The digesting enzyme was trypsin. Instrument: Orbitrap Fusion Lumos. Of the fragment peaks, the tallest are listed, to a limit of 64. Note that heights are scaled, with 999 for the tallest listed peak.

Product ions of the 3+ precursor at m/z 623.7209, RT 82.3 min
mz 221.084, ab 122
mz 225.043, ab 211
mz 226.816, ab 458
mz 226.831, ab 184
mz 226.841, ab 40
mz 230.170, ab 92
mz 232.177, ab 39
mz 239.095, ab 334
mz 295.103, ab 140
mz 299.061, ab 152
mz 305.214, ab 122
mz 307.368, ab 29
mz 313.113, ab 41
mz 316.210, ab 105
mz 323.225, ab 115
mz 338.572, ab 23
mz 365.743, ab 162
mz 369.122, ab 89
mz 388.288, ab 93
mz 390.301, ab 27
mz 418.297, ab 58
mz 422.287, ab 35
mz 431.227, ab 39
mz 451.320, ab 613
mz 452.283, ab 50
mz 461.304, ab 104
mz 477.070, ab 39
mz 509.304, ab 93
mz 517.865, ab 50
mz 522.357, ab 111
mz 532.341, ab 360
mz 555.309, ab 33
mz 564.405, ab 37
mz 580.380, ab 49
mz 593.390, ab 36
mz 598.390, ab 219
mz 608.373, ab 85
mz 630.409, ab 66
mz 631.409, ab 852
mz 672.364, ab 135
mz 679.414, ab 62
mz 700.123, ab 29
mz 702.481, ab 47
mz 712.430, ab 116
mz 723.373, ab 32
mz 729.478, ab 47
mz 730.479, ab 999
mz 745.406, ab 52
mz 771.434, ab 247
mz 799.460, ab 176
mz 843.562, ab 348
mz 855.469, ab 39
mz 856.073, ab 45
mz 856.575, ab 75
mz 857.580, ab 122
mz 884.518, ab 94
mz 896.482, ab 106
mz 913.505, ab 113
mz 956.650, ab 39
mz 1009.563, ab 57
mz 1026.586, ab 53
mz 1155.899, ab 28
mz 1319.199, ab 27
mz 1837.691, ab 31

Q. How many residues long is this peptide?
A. Peptide length = 12 residues.

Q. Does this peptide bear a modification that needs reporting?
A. Yes, record a TMTpro tag on the N-terminus and a TMTpro tag on K12.

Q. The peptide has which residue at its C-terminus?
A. That is lysine (K).

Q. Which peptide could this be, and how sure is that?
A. (+304.21)-GVAVVIINSNFK(+304.21) (confident)

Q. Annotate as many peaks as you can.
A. b5 = 730.479, b4 = 631.409, y1 = 451.320, b3 = 532.341, b6 = 843.562, y2 = 598.390, y4 = 799.460, intact tag = 305.214, y3 = 712.430, y5 = 913.505, y5-NH3 = 896.482, b2 = 461.304, y6-NH3 = 1009.563, y6 = 1026.586, y2-H2O = 580.380, a5 = 702.481, b7 = 956.650